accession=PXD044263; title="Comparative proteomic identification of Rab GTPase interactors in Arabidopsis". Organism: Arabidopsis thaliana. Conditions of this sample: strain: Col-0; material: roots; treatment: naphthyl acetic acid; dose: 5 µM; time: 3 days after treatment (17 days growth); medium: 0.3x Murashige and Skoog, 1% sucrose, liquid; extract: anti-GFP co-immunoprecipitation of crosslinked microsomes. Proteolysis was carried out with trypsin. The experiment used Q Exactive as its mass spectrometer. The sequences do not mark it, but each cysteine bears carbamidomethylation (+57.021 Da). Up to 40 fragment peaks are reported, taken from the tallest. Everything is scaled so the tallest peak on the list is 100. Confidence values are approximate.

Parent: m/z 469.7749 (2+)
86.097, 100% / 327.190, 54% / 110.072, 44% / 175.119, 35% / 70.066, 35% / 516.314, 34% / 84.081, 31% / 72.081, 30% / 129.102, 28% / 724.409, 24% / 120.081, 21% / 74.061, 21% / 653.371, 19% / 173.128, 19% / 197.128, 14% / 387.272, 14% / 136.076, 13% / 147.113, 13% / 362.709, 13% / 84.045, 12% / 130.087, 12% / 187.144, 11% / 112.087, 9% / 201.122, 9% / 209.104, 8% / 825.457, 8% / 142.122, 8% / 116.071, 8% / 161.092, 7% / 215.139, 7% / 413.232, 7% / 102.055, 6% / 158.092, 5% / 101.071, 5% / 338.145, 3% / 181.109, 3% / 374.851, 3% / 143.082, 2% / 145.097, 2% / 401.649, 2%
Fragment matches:
| m/z | ion |
|---|---|
| 175.12 | y1 |
| 387.27 | y3 |
| 516.31 | y4 |
| 653.37 | y5 |
| 327.19 | y5++ |
| 724.41 | y6 |
| 362.71 | y6++ |
| 825.46 | y7 |
| 413.23 | y7++ |
| 215.14 | b2 |
| 158.09 | y1-NH3 |
| 197.13 | b2-H2O |
| 187.14 | a2 |
| 181.11 | internal AH-CO |
| 209.10 | internal AH |
| 338.15 | internal AHE |
| 72.08 | imm. V |
| 74.06 | imm. T |
| 84.05 | imm. E-H2O |
| 86.10 | imm. L/I |
| 102.06 | imm. E |
| 110.07 | imm. H |
| 112.09 | imm. R-NH3 |
Match: LTAHEVLR 0.99
Formula: C41H71N13O12
Theoretical neutral mass: 937.5345 Da
Mass error: +0.8 ppm
Explained intensity: 69%
Observed mass: 937.535 Da
Order taken from the database: V6-L7